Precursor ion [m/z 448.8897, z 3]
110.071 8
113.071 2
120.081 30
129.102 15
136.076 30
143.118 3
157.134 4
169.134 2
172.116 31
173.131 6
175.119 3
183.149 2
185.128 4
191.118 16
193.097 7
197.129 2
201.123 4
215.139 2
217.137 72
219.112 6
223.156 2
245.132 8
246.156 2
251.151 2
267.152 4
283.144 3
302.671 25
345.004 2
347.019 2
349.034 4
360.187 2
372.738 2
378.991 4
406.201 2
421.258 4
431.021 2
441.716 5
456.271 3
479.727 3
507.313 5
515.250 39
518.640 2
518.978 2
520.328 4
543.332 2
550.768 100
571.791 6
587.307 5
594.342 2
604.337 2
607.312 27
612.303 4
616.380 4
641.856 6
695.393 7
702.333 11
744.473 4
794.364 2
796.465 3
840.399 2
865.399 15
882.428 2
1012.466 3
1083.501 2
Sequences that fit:
1. MIAFYDMARRA (very strong, 99%)
Modifications: none | Chemical formula: C59H93N17O15S2 | Theoretical neutral mass: 1343.6478 Da | Intensity explained: 70% | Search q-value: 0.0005 | Measured neutral mass: 1343.647 Da | Order not fixed by the main ion series: M7-R9, R10-A11
Marked peaks:
120.081  F immonium
136.076  Y immonium
157.134  internal IA-28
185.128  internal IA
191.118  internal AF-28
217.137  a2
219.112  internal AF
245.132  b2
246.156  y2
302.671  y5^2
360.187  y6^2
441.716  y7^2
456.271  y4-17
515.250  y8^2
550.768  y9^2
587.307  y5-17
604.337  y5
607.312  y10^2
702.333  y6-17
865.399  y7-17
882.428  y7
1012.466  y8-17
1083.501  y9-17

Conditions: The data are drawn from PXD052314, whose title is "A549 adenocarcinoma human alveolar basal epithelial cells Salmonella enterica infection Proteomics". Species listed for the study: Escherichia coli and Homo sapiens. Recorded for this sample: strain: A549; material: cells. Note that the peptides were measured with no protease digestion. The peptide ions were fragmented by HCD; the mass spectrometer was Orbitrap Exploris 480.